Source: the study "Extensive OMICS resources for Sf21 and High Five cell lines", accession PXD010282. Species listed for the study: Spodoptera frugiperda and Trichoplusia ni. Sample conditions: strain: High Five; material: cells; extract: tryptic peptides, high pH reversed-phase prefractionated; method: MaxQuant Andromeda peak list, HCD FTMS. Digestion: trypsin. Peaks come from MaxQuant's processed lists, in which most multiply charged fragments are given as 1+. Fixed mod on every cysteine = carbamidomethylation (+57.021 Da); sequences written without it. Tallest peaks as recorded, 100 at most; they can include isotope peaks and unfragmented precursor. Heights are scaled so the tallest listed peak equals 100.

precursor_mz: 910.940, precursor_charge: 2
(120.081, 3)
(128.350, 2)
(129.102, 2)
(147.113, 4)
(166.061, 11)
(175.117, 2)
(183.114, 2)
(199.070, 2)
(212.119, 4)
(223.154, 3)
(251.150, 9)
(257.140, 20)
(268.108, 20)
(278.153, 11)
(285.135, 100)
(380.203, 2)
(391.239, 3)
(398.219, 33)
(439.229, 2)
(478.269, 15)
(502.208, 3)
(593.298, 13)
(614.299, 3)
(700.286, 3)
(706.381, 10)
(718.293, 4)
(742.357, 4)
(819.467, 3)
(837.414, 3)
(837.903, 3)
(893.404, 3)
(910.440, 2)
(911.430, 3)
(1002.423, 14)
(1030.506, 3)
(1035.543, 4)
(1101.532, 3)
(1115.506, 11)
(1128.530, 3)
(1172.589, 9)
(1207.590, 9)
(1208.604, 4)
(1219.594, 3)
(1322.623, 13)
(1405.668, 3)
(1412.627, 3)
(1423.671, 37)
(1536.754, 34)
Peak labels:
  147.113 y1
  278.153 y2
  391.239 y3
  478.269 y4
  593.298 y5
  706.381 y6
  819.467 y7
  1035.543 y9
  1207.590 y11
  1322.623 y12
  1423.671 y13
  1536.754 y14
  837.414 y15(2+)
  285.135 b2
  398.219 b3
  614.299 b5
  1002.423 b9
  1115.506 b10
  837.903 b15(2+)
  129.102 y1-H2O
  1405.668 y13-H2O
  380.203 b3-H2O
  1412.627 b13-H2O
  257.140 a2
  223.154 internal HL-CO
  251.150 internal HL
  120.081 F immonium
Matches:
1. FHLTDGDSEIIDSLMK - 99%
Calculated monoisotopic mass: 1819.8662 Da; Explained intensity: 80%; Cleavages seen: 13 of 15; Measured neutral mass: 1819.865 Da; Residues the ladder does not order: G6-D7, S8-E9